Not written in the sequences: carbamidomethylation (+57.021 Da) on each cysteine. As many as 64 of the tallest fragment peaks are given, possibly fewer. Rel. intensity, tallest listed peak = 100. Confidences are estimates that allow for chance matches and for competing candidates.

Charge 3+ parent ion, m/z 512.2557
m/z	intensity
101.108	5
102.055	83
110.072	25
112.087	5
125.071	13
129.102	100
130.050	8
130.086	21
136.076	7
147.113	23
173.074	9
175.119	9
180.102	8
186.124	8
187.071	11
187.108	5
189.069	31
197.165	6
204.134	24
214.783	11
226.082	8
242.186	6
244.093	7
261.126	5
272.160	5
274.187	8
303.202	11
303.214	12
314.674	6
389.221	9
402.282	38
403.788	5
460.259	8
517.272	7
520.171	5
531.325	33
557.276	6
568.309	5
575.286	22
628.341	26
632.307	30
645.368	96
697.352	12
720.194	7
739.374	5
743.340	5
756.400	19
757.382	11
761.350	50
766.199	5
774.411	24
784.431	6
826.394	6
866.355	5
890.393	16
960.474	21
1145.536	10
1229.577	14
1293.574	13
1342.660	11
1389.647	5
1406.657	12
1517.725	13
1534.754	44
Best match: KLM[+15.9949]ADGEENEVRK
Posterior probability: 99%
Also possible: -
Matched intensity: 76%
Cleavages seen: 12 of 12
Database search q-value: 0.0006
Measured neutral mass: 1533.745 Da
Labelled peaks:
147.113 y1
303.214 y2
402.282 y3
531.325 y4
645.368 y5
774.411 y6
960.474 y8
1293.574 y11
1406.657 y12
242.186 b2
389.221 b3
460.259 b4
575.286 b5
632.307 b6
761.350 b7
890.393 b8
129.102 y1-H2O
130.086 y1-NH3
628.341 y5-NH3
314.674 y5-NH3++
756.400 y6-H2O
757.382 y6-NH3
1229.577 y11-CH4SO
1342.660 y12-CH4SO
557.276 b5-H2O
568.309 b6-CH4SO
697.352 b7-CH4SO
743.340 b7-H2O
826.394 b8-CH4SO
101.108 a1
1534.754 parent
187.071 int AD
226.082 int EN-H2O
244.093 int EN
261.126 int LM[+15.9949]
102.055 Imm-E
112.087 Imm-R-NH3

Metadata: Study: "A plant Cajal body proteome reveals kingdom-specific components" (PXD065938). Sampled organism(s): Nicotiana benthamiana. Recorded for this sample: material: leaf; extract: streptavidin-enriched biotinylated proteins; treatment: biotin labelling; method: Q Exactive HF, top7; pooled peak list. The proteins underwent trypsin digestion. Note that fragments of known charge are reported as if singly charged.